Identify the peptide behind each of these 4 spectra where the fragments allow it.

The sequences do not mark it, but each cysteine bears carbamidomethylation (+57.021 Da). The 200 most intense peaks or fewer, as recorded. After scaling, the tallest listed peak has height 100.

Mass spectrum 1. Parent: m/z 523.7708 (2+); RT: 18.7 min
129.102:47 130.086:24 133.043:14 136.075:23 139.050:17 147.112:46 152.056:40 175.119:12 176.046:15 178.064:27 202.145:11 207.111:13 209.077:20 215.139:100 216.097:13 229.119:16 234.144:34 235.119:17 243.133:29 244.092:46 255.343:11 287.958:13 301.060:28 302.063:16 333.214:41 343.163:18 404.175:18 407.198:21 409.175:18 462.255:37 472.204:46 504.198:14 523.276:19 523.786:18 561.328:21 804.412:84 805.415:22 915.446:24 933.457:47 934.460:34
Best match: IENEVEVSK, almost certain, 99%
Modifications: none | Observed mass: 1045.527 Da
Ion assignments:
| m/z | ion |
|---|---|
| 129.102 | y1-H2O |
| 130.086 | y1-NH3 |
| 147.112 | y1 |
| 215.139 | a2 |
| 216.097 | int(EN-CO) |
| 229.119 | int(EV) |
| 234.144 | y2 |
| 243.133 | b2 |
| 244.092 | int(EN) |
| 333.214 | y3 |
| 343.163 | int(NEV) |
| 462.255 | y4 |
| 472.204 | int(ENEV) |
| 561.328 | y5 |
| 804.412 | y7 |
| 805.415 | y7 isotope |
| 915.446 | y8-H2O |
| 933.457 | y8 |
| 934.460 | y8 isotope |

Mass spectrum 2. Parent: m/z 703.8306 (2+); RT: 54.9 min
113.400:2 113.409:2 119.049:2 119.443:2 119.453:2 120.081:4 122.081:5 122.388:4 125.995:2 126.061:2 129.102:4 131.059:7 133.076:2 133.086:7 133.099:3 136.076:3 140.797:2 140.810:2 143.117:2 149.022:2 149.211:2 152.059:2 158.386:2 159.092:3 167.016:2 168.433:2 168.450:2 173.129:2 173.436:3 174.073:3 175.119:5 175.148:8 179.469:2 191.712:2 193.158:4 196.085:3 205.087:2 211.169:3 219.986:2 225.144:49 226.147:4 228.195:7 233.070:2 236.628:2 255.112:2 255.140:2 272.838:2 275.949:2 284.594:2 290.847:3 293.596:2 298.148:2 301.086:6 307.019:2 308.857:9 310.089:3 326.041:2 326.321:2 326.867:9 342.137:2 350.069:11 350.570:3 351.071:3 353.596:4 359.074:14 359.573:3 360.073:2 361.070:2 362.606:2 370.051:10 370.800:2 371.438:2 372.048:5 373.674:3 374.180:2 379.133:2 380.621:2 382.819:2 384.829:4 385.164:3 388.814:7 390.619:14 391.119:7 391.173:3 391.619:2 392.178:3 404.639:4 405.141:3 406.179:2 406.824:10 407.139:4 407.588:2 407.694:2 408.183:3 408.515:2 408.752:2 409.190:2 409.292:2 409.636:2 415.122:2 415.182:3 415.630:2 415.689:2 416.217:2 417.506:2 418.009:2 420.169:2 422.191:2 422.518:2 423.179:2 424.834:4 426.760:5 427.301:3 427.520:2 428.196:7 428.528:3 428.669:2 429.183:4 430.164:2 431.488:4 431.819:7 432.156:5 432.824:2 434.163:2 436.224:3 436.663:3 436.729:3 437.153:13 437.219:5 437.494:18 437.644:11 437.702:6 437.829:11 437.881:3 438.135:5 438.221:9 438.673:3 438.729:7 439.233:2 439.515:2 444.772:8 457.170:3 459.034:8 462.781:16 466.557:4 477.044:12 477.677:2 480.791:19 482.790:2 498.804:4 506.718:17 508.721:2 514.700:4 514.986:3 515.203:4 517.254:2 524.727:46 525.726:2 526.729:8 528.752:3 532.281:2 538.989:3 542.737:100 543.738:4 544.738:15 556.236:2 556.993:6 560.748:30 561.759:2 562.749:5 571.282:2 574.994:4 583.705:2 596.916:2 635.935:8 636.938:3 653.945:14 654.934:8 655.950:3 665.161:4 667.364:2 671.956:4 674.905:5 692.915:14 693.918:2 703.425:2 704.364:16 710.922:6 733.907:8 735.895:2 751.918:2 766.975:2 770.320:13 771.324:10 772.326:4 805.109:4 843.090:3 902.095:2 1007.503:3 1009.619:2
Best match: no peptide assigned
Observed mass: 1405.647 Da

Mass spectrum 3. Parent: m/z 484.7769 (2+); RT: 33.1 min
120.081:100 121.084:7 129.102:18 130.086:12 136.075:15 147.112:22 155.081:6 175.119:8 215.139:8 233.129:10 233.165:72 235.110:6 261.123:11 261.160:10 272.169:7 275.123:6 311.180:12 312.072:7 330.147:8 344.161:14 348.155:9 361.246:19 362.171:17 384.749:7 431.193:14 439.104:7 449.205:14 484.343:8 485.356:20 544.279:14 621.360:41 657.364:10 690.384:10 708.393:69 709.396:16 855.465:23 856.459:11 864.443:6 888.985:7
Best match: LFSPYTIK, highly likely, 90%
Modifications: none | Observed mass: 967.539 Da
Ion assignments:
| m/z | ion |
|---|---|
| 120.081 | immonium F |
| 121.084 | immonium F isotope |
| 129.102 | y1-H2O |
| 130.086 | y1-NH3 |
| 136.075 | immonium Y |
| 147.112 | y1 |
| 215.139 | int(TI) |
| 233.129 | int(PY-CO) |
| 233.165 | a2 |
| 235.110 | int(FS) |
| 261.123 | int(PY) |
| 261.160 | b2 |
| 311.180 | y5++ |
| 330.147 | int(SPY-H2O) |
| 344.161 | int(PYT-H2O) |
| 348.155 | int(SPY) |
| 361.246 | y3 |
| 362.171 | int(PYT) |
| 449.205 | int(SPYT) |
| 621.360 | y5 |
| 690.384 | y6-H2O |
| 708.393 | y6 |
| 709.396 | y6 isotope |
| 855.465 | y7 |

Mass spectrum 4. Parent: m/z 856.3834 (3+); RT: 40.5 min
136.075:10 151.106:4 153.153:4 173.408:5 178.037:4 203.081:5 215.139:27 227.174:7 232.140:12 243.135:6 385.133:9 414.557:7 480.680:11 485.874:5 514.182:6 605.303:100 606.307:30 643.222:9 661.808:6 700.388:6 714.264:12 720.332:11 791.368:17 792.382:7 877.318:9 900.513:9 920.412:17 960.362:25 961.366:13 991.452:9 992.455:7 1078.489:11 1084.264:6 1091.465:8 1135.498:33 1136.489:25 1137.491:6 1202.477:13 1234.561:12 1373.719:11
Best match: ELPDGDEEAYTIVGSAEADPFEGR, highly likely, 90%
Modifications: none | Observed mass: 2566.128 Da
Ion assignments:
| m/z | ion |
|---|---|
| 136.075 | immonium Y |
| 215.139 | a2 |
| 232.140 | y2 |
| 243.135 | b2 |
| 385.133 | int(PDGD) |
| 514.182 | int(PDGDE) |
| 605.303 | y5 |
| 606.307 | y5 isotope |
| 643.222 | int(PDGDEE) |
| 720.332 | y6 |
| 791.368 | y7 |
| 920.412 | y8 |
| 991.452 | y9 |
| 992.455 | y9 isotope |
| 1078.489 | y10 |
| 1135.498 | y11 |
| 1202.477 | b11-H2O |
| 1234.561 | y12 |

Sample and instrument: enzyme=trypsin. Instrument: Q Exactive HF (fragmentation by HCD).